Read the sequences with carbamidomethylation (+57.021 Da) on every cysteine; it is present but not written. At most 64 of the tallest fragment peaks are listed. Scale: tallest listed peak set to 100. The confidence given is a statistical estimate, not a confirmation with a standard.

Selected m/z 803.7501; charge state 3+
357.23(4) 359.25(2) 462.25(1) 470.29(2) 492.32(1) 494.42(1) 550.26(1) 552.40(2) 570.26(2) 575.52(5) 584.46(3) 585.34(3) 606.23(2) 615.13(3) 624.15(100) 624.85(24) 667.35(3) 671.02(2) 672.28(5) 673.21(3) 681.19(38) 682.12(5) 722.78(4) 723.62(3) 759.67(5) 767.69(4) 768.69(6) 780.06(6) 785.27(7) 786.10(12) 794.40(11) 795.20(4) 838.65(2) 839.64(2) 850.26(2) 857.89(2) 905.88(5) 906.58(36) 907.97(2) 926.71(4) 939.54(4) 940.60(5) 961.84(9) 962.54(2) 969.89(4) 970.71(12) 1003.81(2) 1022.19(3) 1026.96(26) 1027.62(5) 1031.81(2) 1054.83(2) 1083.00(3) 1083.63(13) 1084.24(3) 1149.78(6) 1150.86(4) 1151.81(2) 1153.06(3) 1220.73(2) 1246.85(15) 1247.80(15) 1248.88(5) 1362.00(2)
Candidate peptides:
#1 NEIIQPGVLPEK(+8.01)FTGQSACFR(+10.01) (0.55)
#2 none of these (0.45)
Peak identities:
357.23(4)(b3) 359.25(2)(unassigned) 462.25(1)(unassigned) 470.29(2)(b4) 492.32(1)(unassigned) 494.42(1)(unassigned) 550.26(1)(unassigned) 552.40(2)(unassigned) 570.26(2)(unassigned) 575.52(5)(unassigned) 584.46(3)(unassigned) 585.34(3)(unassigned) 606.23(2)(unassigned) 615.13(3)(unassigned) 624.15(100)(unassigned) 624.85(24)(unassigned) 667.35(3)(unassigned) 671.02(2)(unassigned) 672.28(5)(unassigned) 673.21(3)(unassigned) 681.19(38)(unassigned) 682.12(5)(unassigned) 722.78(4)(unassigned) 723.62(3)(unassigned) 759.67(5)(unassigned) 767.69(4)(unassigned) 768.69(6)(unassigned) 780.06(6)(y13^2) 785.27(7)(unassigned) 786.10(12)(unassigned) 794.40(11)(unassigned) 795.20(4)(unassigned) 838.65(2)(unassigned) 839.64(2)(unassigned) 850.26(2)(unassigned) 857.89(2)(unassigned) 905.88(5)(unassigned) 906.58(36)(y16^2) 907.97(2)(unassigned) 926.71(4)(unassigned) 939.54(4)(unassigned) 940.60(5)(unassigned) 961.84(9)(y17-H2O^2 or y17-NH3^2) 962.54(2)(unassigned) 969.89(4)(unassigned) 970.71(12)(y17^2) 1003.81(2)(unassigned) 1022.19(3)(unassigned) 1026.96(26)(y18^2) 1027.62(5)(unassigned) 1031.81(2)(unassigned) 1054.83(2)(unassigned) 1083.00(3)(unassigned) 1083.63(13)(y9 or y19^2) 1084.24(3)(unassigned) 1149.78(6)(unassigned) 1150.86(4)(unassigned) 1151.81(2)(unassigned) 1153.06(3)(unassigned) 1220.73(2)(unassigned) 1246.85(15)(unassigned) 1247.80(15)(unassigned) 1248.88(5)(unassigned) 1362.00(2)(unassigned)

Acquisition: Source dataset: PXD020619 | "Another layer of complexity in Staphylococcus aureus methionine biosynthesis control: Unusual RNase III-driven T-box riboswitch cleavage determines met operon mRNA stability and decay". The sample was taken from Staphylococcus aureus subsp. aureus str. Newman. Sample details: strain: Newman; material: cells; medium: chemically defined medium without methionine; treatment: methionine addition after methionine deprivation; dose: 10 mM methionine. The peptides result from digestion with trypsin. Low-resolution MS/MS; allow 0.5 m/z on fragment masses.